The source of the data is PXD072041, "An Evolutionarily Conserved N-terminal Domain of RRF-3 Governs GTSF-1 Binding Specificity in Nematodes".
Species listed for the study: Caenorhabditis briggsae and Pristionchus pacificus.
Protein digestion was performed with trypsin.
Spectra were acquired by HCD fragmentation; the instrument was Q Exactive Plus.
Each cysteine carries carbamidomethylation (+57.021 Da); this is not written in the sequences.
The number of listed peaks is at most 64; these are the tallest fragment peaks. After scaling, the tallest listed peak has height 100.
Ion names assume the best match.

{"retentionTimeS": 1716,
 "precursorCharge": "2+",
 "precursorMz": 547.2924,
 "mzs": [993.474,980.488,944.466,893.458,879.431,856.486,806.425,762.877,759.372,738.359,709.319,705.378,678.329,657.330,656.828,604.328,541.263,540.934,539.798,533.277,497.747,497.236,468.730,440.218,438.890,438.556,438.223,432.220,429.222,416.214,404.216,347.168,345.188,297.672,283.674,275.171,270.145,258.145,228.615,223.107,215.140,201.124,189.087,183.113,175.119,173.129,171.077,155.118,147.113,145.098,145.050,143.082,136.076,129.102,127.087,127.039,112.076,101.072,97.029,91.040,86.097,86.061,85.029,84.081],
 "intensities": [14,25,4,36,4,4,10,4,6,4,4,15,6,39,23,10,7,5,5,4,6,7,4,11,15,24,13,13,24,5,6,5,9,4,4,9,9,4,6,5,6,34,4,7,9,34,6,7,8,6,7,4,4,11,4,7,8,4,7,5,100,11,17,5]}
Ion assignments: 147.113 is y1, 275.171 is y2, 404.216 is y3, 604.328 is y5, 705.378 is y6, 806.425 is y7, 893.458 is y8, 980.488 is y9, 201.124 is b2, 129.102 is y1-H2O, 258.145 is y2-NH3, 438.223 is y8-H2O²⁺, 183.113 is b2-H2O, 270.145 is b3-H2O, 173.129 is a2, 171.077 is int(ST-H2O), 189.087 is int(ST), 84.081 is imm(K-NH3), 86.097 is imm(L/I), 101.072 is imm(Q)
Candidates, best first:
1. LSSTTSIEQK (high, 99%)
Mods: none
Formula: C45H80N12O19
Mass error: +3.6 ppm
Intensity explained: 48%
Bonds covered: 8 of 9
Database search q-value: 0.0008
From protein: Unc-59 (WBGene00115601, A0A2A6BKR7)
Protein positions: 131-140
Taxon: Pristionchus pacificus
Precursor neutral mass: 1092.570 Da
Residues the ladder does not order: S6-I7